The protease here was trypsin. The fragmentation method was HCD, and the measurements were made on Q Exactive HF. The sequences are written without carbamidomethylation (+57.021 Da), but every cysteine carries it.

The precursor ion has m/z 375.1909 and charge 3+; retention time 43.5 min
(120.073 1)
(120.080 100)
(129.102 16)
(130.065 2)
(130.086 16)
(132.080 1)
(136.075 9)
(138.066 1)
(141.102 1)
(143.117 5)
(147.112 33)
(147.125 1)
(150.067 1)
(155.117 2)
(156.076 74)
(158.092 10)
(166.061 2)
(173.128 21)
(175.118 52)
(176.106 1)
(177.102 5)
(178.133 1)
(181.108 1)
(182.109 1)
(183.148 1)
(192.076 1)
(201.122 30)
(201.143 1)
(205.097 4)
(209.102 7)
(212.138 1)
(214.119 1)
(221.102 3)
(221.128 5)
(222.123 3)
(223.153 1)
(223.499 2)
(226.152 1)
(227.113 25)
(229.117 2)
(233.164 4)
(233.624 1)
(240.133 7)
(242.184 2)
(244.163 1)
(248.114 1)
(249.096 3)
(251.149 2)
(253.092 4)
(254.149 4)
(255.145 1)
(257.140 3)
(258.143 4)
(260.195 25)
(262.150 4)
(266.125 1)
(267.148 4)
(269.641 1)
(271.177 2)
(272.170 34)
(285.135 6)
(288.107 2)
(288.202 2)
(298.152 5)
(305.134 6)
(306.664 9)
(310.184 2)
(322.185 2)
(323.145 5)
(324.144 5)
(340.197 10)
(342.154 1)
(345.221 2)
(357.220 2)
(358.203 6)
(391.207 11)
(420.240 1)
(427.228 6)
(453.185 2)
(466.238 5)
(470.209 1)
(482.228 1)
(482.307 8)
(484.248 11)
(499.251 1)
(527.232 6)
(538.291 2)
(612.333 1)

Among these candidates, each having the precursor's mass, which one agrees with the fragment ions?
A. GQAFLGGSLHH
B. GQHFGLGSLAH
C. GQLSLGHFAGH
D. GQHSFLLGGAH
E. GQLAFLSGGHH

GQHFGLGSLAH, listed as B. The number of matched b and y ions is 1 for A, 9 for B, 1 for C, 3 for D and 1 for E.

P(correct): 0.99
Peak assignments: 120.080: F immonium | 156.076: y1 | 227.113: y2 | 484.248: y5 | 340.197: y3 | 158.092: a2 | 240.133: LGS-H2O internal | 209.102: y2-H2O | 527.232: b5 | 305.134: b3-H2O | 427.228: y4 | 323.145: b3 | 466.238: y5-H2O | 258.143: LGS internal | 453.185: b4-NH3 | 322.185: y3-H2O | 233.624: y5-H2O 2+ | 342.154: HFG internal | 214.119: y4 2+ | 138.066: y1-H2O | 470.209: b4